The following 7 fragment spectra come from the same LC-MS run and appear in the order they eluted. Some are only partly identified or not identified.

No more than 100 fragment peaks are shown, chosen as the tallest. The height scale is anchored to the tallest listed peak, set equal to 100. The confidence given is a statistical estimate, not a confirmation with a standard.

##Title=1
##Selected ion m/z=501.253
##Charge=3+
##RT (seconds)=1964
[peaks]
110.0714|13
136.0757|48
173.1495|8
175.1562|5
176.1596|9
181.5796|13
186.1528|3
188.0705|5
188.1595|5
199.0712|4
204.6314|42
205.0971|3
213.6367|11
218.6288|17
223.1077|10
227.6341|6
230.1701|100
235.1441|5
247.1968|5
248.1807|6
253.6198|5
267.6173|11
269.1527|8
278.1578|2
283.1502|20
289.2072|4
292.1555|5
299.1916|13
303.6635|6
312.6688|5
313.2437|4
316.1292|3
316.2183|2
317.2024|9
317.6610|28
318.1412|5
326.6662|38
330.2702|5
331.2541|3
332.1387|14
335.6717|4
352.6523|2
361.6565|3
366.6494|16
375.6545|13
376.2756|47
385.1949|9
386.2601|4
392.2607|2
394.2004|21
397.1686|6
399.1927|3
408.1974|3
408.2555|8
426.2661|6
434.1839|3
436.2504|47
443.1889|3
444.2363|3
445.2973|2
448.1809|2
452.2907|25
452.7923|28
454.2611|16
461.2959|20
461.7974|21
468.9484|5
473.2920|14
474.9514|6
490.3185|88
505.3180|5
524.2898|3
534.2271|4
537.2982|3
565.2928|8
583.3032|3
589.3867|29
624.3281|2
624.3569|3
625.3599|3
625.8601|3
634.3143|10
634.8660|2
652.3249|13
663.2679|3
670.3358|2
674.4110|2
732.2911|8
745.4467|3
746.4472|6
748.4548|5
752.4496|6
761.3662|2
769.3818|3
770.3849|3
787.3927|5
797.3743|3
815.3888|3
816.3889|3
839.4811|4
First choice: [TMT6plex]-S[Phospho]HESYVNK[TMT6plex]
Probability: 99%
Could also be: nothing close
Mods: a TMT 6/10/11-plex tag on the N-terminus, phosphorylation on S1 and a TMT 6/10/11-plex tag on K8 | Bond coverage: 7 of 7 | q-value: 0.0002 | Source protein: Sodium/hydrogen exchanger (PF3D7_1303500, Q8IET0) | Residues: 1644-1651 | Species: Plasmodium falciparum
Peak labels: 110.0714 -> H immonium; 136.0757 -> Y immonium; 218.6288 -> b2-H3PO4²⁺; 230.1701 -> whole tag; 267.6173 -> b2²⁺; 283.1502 -> b3-H3PO4²⁺; 326.6662 -> b4-H3PO4²⁺; 332.1387 -> b3²⁺; 366.6494 -> b4-H2O²⁺; 375.6545 -> b4²⁺; 376.2756 -> y1; 397.1686 -> b1; 408.1974 -> b5-H3PO4²⁺; 436.2504 -> b2-H3PO4; 448.1809 -> b5-H2O²⁺; 473.2920 -> y2-NH3; 490.3185 -> y2; 534.2271 -> b2; 565.2928 -> b3-H3PO4; 589.3867 -> y3; 652.3249 -> b4-H3PO4; 663.2679 -> b3; 732.2911 -> b4-H2O; 752.4496 -> y4; 815.3888 -> b5-H3PO4; 839.4811 -> y5

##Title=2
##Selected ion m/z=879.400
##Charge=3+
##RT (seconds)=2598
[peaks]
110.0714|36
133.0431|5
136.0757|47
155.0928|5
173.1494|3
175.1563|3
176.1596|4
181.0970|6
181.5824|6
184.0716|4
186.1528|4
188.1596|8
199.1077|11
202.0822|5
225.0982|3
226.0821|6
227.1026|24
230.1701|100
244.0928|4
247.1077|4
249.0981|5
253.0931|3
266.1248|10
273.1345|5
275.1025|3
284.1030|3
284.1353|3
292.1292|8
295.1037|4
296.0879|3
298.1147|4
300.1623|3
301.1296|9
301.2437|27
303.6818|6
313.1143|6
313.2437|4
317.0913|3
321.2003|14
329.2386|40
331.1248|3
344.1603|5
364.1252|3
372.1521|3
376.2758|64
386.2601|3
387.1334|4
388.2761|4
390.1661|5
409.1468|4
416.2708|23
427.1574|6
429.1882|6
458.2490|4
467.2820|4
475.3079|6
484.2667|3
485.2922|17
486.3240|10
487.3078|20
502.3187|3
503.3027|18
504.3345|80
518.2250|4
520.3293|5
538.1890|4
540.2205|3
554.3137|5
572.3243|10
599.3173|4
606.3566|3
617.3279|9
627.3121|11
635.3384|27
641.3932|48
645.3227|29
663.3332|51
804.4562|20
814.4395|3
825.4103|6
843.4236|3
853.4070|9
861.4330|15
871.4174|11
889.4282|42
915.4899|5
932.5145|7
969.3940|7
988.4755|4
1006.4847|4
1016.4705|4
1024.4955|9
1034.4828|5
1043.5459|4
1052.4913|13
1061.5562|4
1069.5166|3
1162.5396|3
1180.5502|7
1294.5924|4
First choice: [TMT6plex]-VSSC[Carbamidomethyl]PEYQNS[Phospho]NEQYHQK[TMT6plex]
Probability: 99%
Could also be: nothing close
Mods: a TMT 6/10/11-plex tag on the N-terminus, carbamidomethylation on C4, phosphorylation on S10 and a TMT 6/10/11-plex tag on K17 | Bond coverage: 14 of 16 | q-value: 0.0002 | Source protein: Uncharacterized protein (PF3D7_0822900, Q8IB63) | Residues: 968-984 | Species: Plasmodium falciparum
Peak labels: 110.0714 -> H immonium; 133.0431 -> C(cam) immonium; 136.0757 -> Y immonium; 199.1077 -> int PE-CO; 226.0821 -> int NE-H2O; 227.1026 -> int PE; 230.1701 -> whole tag; 244.0928 -> int NE; 266.1248 -> int HQ; 273.1345 -> int YH-CO; 292.1292 -> int YQ; 301.1296 -> int YH; 301.2437 -> a1; 321.2003 -> y3²⁺; 329.2386 -> b1; 372.1521 -> int NEQ; 376.2758 -> y1; 387.1334 -> int C[Carbamidomethyl]PE; 388.2761 -> a2; 390.1661 -> int PEY; 416.2708 -> b2; 429.1882 -> int QYH; 458.2490 -> y5-NH3²⁺; 475.3079 -> a3; 485.2922 -> b3-H2O; 486.3240 -> y2-H2O; 487.3078 -> y2-NH3; 503.3027 -> b3; 504.3345 -> y2; 518.2250 -> int PEYQ; 635.3384 -> a4; 641.3932 -> y3; 645.3227 -> b4-H2O; 663.3332 -> b4; 804.4562 -> y4; 861.4330 -> a6; 871.4174 -> b6-H2O; 889.4282 -> b6; 915.4899 -> y5-NH3; 932.5145 -> y5; 1024.4955 -> a7; 1034.4828 -> b7-H2O; 1043.5459 -> y6-H2O; 1052.4913 -> b7; 1061.5562 -> y6; 1162.5396 -> b8-H2O; 1180.5502 -> b8; 1294.5924 -> b9

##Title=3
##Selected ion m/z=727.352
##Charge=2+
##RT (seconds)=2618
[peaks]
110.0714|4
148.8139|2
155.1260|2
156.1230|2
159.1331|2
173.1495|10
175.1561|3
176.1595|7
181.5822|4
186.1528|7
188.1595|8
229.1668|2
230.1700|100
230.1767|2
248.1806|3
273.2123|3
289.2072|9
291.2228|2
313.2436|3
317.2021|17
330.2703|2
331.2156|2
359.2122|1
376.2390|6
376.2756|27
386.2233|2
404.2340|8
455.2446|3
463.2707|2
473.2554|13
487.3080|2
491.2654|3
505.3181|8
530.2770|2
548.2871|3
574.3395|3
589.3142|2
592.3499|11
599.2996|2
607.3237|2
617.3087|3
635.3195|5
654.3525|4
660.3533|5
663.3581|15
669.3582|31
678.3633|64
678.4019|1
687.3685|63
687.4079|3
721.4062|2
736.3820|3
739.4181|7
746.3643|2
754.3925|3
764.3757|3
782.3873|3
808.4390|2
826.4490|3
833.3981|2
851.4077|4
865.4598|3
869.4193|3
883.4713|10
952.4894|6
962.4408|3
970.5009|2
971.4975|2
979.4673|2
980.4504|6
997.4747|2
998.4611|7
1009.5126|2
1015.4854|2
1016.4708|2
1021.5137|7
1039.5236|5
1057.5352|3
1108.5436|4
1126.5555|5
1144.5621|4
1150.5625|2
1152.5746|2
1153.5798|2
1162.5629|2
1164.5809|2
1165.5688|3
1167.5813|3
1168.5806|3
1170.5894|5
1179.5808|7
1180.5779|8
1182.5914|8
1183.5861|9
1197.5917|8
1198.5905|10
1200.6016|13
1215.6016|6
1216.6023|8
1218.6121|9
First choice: [TMT6plex]-SSSGS[Phospho]FSEK[TMT6plex]
Probability: 45%
Could also be: [TMT6plex]-SSSGSFS[Phospho]EK[TMT6plex] (confidence 30%); [TMT6plex]-SSS[Phospho]GSFSEK[TMT6plex] (confidence 20%)
These differ only in where the modification sits.
Source protein: Phosphatase 2A regulatory subunit-related protein, putative (PF3D7_1356400, Q8IDD8) | Residues: 23-31 | Species: Plasmodium falciparum
Peak labels for the first candidate: 230.1700 -> whole tag; 289.2072 -> a1; 317.2021 -> b1; 376.2390 -> a2; 376.2756 -> y1; 386.2233 -> b2-H2O; 404.2340 -> b2; 463.2707 -> a3; 473.2554 -> b3-H2O; 487.3080 -> y2-H2O; 491.2654 -> b3; 505.3181 -> y2; 530.2770 -> b4-H2O; 548.2871 -> b4; 574.3395 -> y3-H2O; 592.3499 -> y3; 617.3087 -> b5-H3PO4; 678.3633 -> p-H3PO4²⁺; 721.4062 -> y4-H2O; 739.4181 -> y4; 764.3757 -> b6-H3PO4; 808.4390 -> y5-H3PO4; 851.4077 -> b7-H3PO4; 865.4598 -> y6-H3PO4; 952.4894 -> y7-H3PO4; 980.4504 -> b8-H3PO4; 1039.5236 -> y8-H3PO4

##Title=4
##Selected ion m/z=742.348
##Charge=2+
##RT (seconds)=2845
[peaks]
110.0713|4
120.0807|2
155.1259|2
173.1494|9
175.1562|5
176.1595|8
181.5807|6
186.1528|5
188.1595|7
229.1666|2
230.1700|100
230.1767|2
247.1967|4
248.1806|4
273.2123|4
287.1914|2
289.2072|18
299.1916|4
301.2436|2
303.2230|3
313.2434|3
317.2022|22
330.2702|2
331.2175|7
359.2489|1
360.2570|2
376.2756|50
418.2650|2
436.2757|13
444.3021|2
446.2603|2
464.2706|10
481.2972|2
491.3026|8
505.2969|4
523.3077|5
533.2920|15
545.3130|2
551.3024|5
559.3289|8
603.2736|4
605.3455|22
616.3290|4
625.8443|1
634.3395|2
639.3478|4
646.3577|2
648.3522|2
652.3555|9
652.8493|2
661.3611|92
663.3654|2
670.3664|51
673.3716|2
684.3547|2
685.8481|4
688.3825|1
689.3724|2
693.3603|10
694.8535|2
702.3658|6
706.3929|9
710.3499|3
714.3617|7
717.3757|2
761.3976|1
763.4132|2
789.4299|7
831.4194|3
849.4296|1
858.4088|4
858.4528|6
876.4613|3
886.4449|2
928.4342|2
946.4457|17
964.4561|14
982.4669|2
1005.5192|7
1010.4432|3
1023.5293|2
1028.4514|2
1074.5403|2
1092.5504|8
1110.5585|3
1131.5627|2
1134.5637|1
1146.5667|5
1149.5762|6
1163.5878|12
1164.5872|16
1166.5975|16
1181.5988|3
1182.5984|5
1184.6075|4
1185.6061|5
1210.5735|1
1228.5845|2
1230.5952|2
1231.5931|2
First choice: [TMT6plex]-SFS[Phospho]M[Oxidation]TNDK[TMT6plex]
Probability: 90%
Could also be: [TMT6plex]-SFSM[Oxidation]T[Phospho]NDK[TMT6plex] (confidence 5%)
These differ only in where the modification sits.
Mods: a TMT 6/10/11-plex tag on the N-terminus, phosphorylation on S3, oxidation on M4 and a TMT 6/10/11-plex tag on K8 | Bond coverage: 6 of 7 | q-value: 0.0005 | Source protein: Diacylglycerol kinase (PF3D7_1471400, Q8IKC5) | Residues: 81-88 | Species: Plasmodium falciparum
Peak labels for the first candidate: 120.0807 -> F immonium; 230.1700 -> whole tag; 289.2072 -> a1; 317.2022 -> b1; 359.2489 -> y1-NH3; 376.2756 -> y1; 436.2757 -> a2; 446.2603 -> b2-H2O; 464.2706 -> b2; 491.3026 -> y2; 533.2920 -> b3-H3PO4; 603.2736 -> a3; 605.3455 -> y3; 688.3825 -> y4-H2O; 689.3724 -> y4-NH3; 693.3603 -> p-H3PO4²⁺; 706.3929 -> y4; 710.3499 -> p-CH4SO²⁺; 789.4299 -> y5-CH4SO; 1010.4432 -> b7-H3PO4

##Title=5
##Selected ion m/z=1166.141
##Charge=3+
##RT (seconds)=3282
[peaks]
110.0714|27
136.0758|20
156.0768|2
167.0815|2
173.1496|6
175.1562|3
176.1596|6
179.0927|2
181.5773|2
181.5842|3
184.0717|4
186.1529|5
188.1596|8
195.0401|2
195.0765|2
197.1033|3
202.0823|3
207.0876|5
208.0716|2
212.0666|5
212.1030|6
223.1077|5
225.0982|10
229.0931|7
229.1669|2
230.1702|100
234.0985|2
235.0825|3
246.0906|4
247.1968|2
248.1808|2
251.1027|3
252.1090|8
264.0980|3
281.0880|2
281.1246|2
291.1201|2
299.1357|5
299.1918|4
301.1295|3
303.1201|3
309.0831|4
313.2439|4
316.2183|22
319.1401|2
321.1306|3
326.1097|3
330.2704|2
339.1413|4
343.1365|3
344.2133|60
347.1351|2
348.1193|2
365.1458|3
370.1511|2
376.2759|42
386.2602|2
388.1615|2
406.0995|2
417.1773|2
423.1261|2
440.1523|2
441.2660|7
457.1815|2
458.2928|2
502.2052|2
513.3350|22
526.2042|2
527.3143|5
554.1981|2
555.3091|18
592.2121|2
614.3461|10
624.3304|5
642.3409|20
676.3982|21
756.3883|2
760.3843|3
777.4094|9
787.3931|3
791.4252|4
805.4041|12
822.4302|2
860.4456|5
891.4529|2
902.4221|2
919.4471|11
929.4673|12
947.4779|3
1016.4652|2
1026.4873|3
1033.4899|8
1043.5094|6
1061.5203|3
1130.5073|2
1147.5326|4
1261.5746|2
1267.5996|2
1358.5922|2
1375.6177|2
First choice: [TMT6plex]-NPNSYNNNNNMNSYY[Phospho]SHNSS[Phospho]DYHK[TMT6plex]
Probability: 25%
Could also be: [TMT6plex]-NPNSYNNNNNMNSYYS[Phospho]HNSS[Phospho]DYHK[TMT6plex] (confidence 20%); [TMT6plex]-NPNSYNNNNNMNSY[Phospho]YSHNSS[Phospho]DYHK[TMT6plex] (confidence 20%); [TMT6plex]-NPNSYNNNNNMNS[Phospho]YYSHNSS[Phospho]DYHK[TMT6plex] (confidence 15%)
These differ only in where the modification sits.
Source protein: Protein DOP1 homolog PFC0245c (PFC0245c, O97239) | Residues: 2268-2291 | Species: Plasmodium falciparum
Peak labels for the first candidate: 110.0714 -> H immonium; 136.0758 -> Y immonium; 184.0717 -> int NS-H2O; 197.1033 -> int SH-CO; 202.0823 -> int NS; 207.0876 -> int SH-H2O; 212.1030 -> int PN; 223.1077 -> int SY-CO; 225.0982 -> int SH; 229.0931 -> int NN; 230.1702 -> whole tag; 246.0906 -> int NM; 251.1027 -> int SY; 252.1090 -> int HN; 281.1246 -> int PNS-H2O; 299.1357 -> int PNS; 301.1295 -> int YH; 316.2183 -> a1; 321.1306 -> int SHN-H2O; 339.1413 -> int SHN; 343.1365 -> int NNN; 344.2133 -> b1; 347.1351 -> int NSY-H2O; 365.1458 -> int NSY; 376.2759 -> y1; 441.2660 -> b2; 457.1815 -> int NNNN; 513.3350 -> y2; 527.3143 -> a3; 555.3091 -> b3; 614.3461 -> a4; 624.3304 -> b4-H2O; 642.3409 -> b4; 676.3982 -> y3; 777.4094 -> a5; 787.3931 -> b5-H2O; 791.4252 -> y4; 805.4041 -> b5; 860.4456 -> y5-H3PO4; 891.4529 -> a6; 902.4221 -> b6-NH3; 919.4471 -> b6; 947.4779 -> y6-H3PO4; 1016.4652 -> b7-NH3; 1033.4899 -> b7; 1061.5203 -> y7-H3PO4; 1130.5073 -> b8-NH3; 1147.5326 -> b8; 1261.5746 -> b9; 1358.5922 -> b10-NH3; 1375.6177 -> b10

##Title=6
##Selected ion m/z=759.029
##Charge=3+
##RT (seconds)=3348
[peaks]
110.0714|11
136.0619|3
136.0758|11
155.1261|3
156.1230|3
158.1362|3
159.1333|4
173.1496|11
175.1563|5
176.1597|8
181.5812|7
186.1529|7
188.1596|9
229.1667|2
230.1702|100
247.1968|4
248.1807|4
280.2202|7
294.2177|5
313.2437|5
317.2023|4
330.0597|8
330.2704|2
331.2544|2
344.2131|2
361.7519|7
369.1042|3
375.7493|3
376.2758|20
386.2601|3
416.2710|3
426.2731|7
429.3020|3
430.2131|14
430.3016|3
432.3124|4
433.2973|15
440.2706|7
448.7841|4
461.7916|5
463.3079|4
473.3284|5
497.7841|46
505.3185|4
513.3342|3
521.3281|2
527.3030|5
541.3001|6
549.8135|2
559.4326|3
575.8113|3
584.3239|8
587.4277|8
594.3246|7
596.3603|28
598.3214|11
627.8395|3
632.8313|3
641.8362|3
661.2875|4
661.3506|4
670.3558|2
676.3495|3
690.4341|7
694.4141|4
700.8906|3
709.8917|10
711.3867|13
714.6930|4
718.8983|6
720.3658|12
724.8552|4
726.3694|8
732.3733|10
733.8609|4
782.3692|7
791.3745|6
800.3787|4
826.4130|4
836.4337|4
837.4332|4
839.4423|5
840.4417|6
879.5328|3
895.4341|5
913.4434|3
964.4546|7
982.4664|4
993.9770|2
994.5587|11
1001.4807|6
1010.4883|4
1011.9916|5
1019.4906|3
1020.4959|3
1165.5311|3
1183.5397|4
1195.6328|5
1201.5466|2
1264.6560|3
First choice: [TMT6plex]-K[TMT6plex]YEDSNS[Phospho]SDDYK[TMT6plex]G
Probability: 70%
Could also be: [TMT6plex]-K[TMT6plex]YEDSNSS[Phospho]DDYK[TMT6plex]G (confidence 25%)
These differ only in where the modification sits.
Source protein: PPPDE peptidase, putative (PF3D7_1006900, Q8IJX2) | Residues: 207-219 | Species: Plasmodium falciparum
Peak labels for the first candidate: 136.0758 -> Y immonium; 230.1702 -> whole tag; 294.2177 -> b1²⁺; 375.7493 -> b2²⁺; 416.2710 -> y2-NH3; 433.2973 -> y2; 440.2706 -> b3²⁺; 497.7841 -> b4²⁺; 541.3001 -> b5²⁺; 559.4326 -> a1; 587.4277 -> b1; 596.3603 -> y3; 598.3214 -> b6²⁺; 632.8313 -> b7-H3PO4²⁺; 676.3495 -> b8-H3PO4²⁺; 711.3867 -> y4; 726.3694 -> p-H3PO4³⁺; 733.8609 -> b9-H3PO4²⁺; 791.3745 -> b10-H3PO4²⁺; 826.4130 -> y5; 879.5328 -> b3; 895.4341 -> y6-H2O; 913.4434 -> y6; 982.4664 -> y7-H3PO4; 994.5587 -> b4; 1183.5397 -> y9-H3PO4; 1195.6328 -> b6; 1264.6560 -> b7-H3PO4

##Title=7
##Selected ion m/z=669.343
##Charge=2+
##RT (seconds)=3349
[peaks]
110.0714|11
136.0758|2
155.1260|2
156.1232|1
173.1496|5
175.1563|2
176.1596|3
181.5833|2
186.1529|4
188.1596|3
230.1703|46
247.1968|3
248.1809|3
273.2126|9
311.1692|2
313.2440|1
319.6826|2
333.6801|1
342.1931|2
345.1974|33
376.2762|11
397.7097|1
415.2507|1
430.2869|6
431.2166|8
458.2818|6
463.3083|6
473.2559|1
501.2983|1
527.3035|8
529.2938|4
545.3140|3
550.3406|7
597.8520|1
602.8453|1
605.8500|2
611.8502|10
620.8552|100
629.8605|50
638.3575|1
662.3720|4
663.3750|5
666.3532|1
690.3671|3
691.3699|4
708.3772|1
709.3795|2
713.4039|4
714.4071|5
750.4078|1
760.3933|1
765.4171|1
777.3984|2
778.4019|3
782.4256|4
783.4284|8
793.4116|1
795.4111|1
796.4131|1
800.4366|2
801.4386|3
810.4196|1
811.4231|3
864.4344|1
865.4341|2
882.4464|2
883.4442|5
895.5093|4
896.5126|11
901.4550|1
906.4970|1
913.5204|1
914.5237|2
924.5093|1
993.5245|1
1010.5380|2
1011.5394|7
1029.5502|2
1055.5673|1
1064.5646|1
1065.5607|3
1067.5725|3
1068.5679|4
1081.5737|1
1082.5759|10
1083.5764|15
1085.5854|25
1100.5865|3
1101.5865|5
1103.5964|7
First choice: [TMT6plex]-DIS[Phospho]YSSK[TMT6plex]
Probability: 95%
Could also be: nothing close
Mods: a TMT 6/10/11-plex tag on the N-terminus, phosphorylation on S3 and a TMT 6/10/11-plex tag on K7 | Bond coverage: 6 of 6 | Source protein: Major facilitator superfamily domain-containing protein, putative (PF3D7_0916000, Q8I2Z2) | Residues: 1097-1103 | Species: Plasmodium falciparum
Peak labels: 136.0758 -> Y immonium; 230.1703 -> whole tag; 345.1974 -> b1; 376.2762 -> y1; 430.2869 -> a2; 458.2818 -> b2; 463.3083 -> y2; 527.3035 -> b3-H3PO4; 550.3406 -> y3; 690.3671 -> b4-H3PO4; 713.4039 -> y4; 777.3984 -> b5-H3PO4; 782.4256 -> y5-H3PO4; 864.4344 -> b6-H3PO4; 895.5093 -> y6-H3PO4

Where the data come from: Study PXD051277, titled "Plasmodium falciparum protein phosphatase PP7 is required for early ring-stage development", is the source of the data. Derived from Plasmodium falciparum 3D7. Saponin-lysed schizont pellets, urea lysis, LysC/trypsin digestion, TMT10plex labelling and pooling, SMOAC (TiO2 then Fe-NTA) phosphopeptide enrichment, basic reversed-phase fractionation; Orbitrap Eclipse with HCD MS2 or SPS-MS3 acquisition. Recorded for this sample: strain: 3D7 DiCre PP7-HA:loxP; material: schizonts (saponin-lysed parasite pellet); medium: RPMI 1640 with Albumax II in human erythrocytes; extract: SMOAC phosphopeptide enrichment, basic reversed-phase fractionation; tmt channels: vehicle (DMSO) vs rapamycin-induced PP7 disruption, 5 each; fraction: fraction 4. Digest: trypsin. Spectra were recorded on Orbitrap Eclipse using HCD fragmentation.